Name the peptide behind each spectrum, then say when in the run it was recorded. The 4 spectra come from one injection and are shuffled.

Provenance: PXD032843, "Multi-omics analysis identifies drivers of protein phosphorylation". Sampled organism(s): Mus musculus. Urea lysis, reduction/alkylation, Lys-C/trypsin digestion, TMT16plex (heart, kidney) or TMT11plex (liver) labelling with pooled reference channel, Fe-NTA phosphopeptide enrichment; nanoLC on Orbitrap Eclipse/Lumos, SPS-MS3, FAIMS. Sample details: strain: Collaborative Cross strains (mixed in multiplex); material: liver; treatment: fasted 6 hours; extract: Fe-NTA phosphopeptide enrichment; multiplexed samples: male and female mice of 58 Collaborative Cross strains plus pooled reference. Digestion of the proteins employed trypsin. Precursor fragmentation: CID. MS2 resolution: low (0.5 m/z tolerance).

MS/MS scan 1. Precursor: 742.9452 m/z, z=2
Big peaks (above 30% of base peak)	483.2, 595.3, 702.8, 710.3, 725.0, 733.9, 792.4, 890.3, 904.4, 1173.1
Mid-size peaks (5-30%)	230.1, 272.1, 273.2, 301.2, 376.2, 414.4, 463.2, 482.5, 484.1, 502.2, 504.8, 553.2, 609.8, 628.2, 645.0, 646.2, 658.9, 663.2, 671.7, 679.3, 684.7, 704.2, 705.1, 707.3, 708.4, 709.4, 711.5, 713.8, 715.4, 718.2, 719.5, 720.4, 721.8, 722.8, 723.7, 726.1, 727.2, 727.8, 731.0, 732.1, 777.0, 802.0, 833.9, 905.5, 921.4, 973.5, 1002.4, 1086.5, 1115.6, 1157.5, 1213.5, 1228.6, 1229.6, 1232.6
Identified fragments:
ion	m/z
y2	272.1
y5	595.3
y6	708.4
y8	904.4
b1	301.2
b2	414.4
b6	890.3
b9	1213.5
y9-H3PO4	973.5
y10-H3PO4	1086.5
b3-H3PO4	483.2
b5-H3PO4	679.3
b6-H3PO4	792.4
b8-H3PO4	1002.4
b9-H3PO4	1115.6
a3	553.2
prec-H2O²⁺	733.9
b3-H3PO4+i	484.1
y6+i	709.4
y8+i	905.5
Candidate: [+229.1629]-ALS[+79.9663]PVIPIIPR
Confidence: 99%
Recorded at 161.7 min

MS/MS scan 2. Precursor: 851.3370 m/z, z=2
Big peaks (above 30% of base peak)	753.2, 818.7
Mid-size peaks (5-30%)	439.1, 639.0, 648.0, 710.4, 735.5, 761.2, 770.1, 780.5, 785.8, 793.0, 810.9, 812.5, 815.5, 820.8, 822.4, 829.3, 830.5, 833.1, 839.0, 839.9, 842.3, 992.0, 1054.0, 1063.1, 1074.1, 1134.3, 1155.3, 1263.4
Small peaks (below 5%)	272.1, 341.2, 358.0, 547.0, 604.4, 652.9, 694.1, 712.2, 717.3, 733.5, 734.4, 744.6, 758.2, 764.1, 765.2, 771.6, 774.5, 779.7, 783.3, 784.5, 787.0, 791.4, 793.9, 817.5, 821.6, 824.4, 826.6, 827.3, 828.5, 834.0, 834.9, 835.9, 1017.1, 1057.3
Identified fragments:
ion	m/z
y2	272.1
y3	439.1
y5	639.0
y7	839.0
y10	1155.3
b4	547.0
b5	648.0
b8	992.0
b9	1063.1
b10	1134.3
b11	1263.4
y10-H3PO4	1057.3
prec-H2O²⁺	842.3
Candidate: [+42.0106]-M[+15.9949]EEVTSQEAAES[+79.9663]PR
Confidence: 99%
Recorded at 13.2 min

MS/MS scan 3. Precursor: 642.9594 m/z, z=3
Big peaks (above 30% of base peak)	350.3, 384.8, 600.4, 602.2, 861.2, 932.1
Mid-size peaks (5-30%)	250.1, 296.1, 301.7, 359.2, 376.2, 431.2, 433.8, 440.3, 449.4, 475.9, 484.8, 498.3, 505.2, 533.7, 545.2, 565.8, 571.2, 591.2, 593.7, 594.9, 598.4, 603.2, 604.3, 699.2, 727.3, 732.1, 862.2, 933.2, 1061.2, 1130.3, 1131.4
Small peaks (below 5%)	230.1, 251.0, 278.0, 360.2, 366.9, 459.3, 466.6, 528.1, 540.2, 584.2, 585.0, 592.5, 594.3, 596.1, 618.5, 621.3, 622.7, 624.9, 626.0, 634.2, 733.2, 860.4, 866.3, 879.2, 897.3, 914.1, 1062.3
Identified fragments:
ion	m/z
y1	376.2
y2	505.2
y3	602.2
y3²⁺	301.7
y4	699.2
y4²⁺	350.3
y5	866.3
y6²⁺	498.3
y7²⁺	533.7
y8²⁺	598.4
b4	732.1
b5	861.2
b6	932.1
b6²⁺	466.6
b7	1061.2
y3-H2O	584.2
y5-H3PO4²⁺	384.8
y6-H3PO4	897.3
y6-H3PO4²⁺	449.4
y7-H3PO4²⁺	484.8
b8-H3PO4	1130.3
b8-H3PO4²⁺	565.8
b11-H3PO4²⁺	727.3
b4+i	733.2
b5+i	862.2
b6+i	933.2
b7+i	1062.3
b8-H3PO4+i	1131.4
Candidate: [+229.1629]-EEDEEAES[+79.9663]PPEK[+229.1629]
Confidence: 99%
Recorded at 21.2 min

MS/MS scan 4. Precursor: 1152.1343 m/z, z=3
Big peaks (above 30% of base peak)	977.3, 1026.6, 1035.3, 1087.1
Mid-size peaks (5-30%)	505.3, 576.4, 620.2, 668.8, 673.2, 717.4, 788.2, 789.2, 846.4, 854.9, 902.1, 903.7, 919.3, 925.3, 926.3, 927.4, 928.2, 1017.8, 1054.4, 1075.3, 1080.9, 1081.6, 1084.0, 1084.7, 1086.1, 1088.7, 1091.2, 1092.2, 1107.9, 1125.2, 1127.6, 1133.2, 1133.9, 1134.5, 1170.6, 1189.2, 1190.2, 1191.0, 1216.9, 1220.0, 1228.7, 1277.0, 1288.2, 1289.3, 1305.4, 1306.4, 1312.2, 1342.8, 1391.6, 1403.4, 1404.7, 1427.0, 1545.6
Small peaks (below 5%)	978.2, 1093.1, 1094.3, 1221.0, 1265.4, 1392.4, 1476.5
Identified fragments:
ion	m/z
y2	505.3
y3	620.2
y5	902.1
y8	1189.2
y10	1403.4
y19²⁺	1265.4
y21²⁺	1391.6
b4	673.2
b5	788.2
b6	925.3
b12²⁺	846.4
b13²⁺	903.7
b15²⁺	1026.6
b16²⁺	1084.0
b17²⁺	1133.2
b19²⁺	1220.0
b20²⁺	1277.0
y6-H3PO4	919.3
y10-H3PO4	1305.4
y21-H3PO4²⁺	1342.8
b16-H3PO4²⁺	1035.3
b19-H3PO4²⁺	1170.6
b15-H3PO4²⁺ or b14²⁺	977.3
b15-NH3²⁺ or b15-H2O²⁺	1017.8
b16-NH3²⁺ or b16-H2O²⁺	1075.3
b5+i	789.2
b6+i	926.3
y8+i	1190.2
y10-H3PO4+i	1306.4
Candidate: [+229.1629]-SQLDDHPES[+79.9663]DEENFVDVGDDS[+79.9663]DDEK[+229.1629]
Confidence: 99%
Recorded at 79.7 min